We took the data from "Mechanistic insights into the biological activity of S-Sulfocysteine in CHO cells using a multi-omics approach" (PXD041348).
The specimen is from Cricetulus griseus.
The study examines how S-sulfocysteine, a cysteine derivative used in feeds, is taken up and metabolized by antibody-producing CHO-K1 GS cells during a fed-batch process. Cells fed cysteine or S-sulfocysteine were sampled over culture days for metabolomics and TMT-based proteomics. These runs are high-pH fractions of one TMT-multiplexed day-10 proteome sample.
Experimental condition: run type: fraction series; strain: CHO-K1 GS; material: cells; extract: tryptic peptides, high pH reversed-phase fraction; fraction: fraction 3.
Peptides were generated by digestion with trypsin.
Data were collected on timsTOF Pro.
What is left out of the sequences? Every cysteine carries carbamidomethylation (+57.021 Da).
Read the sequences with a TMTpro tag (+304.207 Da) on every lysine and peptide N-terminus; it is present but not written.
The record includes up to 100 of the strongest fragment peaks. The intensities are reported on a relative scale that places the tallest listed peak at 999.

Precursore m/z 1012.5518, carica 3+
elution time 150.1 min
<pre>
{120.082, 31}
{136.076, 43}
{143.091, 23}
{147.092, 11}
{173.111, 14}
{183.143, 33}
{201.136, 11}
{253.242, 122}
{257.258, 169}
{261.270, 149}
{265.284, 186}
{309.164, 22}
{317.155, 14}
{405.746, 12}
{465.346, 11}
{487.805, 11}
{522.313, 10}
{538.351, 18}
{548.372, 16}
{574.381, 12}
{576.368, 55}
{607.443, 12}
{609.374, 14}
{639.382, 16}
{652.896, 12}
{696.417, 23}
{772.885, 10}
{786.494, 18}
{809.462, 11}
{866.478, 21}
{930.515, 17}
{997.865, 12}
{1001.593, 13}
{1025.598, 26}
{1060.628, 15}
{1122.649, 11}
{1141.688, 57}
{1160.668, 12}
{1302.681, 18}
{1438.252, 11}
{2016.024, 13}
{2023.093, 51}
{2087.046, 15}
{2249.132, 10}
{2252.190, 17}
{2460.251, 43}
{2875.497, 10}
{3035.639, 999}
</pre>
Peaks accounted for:
mz,ion
772.885,y9++
2016.024,y14
2087.046,y15
2460.251,y18
576.368,b3
786.494,b5
1160.668,b9-H2O
548.372,a3
136.076,immonium Y
Best match: ATVPIYATGVLTCYIQEEDRK [probable]
Modified residues: only the fixed ones; Error: +1.4 ppm; Cleavages seen: 5 of 20; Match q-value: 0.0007